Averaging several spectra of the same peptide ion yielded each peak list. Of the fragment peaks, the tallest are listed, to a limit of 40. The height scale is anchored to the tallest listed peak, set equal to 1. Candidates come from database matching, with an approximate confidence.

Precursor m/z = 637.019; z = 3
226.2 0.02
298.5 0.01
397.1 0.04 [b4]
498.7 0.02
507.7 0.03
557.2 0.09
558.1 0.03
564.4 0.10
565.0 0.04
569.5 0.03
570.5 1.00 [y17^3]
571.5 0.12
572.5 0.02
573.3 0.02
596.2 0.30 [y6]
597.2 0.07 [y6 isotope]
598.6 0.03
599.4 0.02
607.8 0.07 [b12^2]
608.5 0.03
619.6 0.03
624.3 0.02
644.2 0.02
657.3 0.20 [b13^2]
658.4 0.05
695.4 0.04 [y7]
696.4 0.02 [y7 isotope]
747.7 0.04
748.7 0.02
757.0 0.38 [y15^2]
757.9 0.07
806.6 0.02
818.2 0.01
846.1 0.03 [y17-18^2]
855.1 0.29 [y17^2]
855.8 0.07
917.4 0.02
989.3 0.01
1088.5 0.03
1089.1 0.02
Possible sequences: {"AEPVPKPPPETAVPPGTPK": "90%"}
Modified residues: none | Chemical formula: C88H141N21O26 | Theoretical neutral mass: 1908.0357 Da | Intensity explained: 70% | Backbone bonds with an ion: 4 of 18 | Protein match: Protein bassoon (Bsn, O88778)

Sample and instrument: Taxonomy: Rattus norvegicus. Fragmented using CID. Fragments were measured at unit resolution, so match them within 0.5 m/z.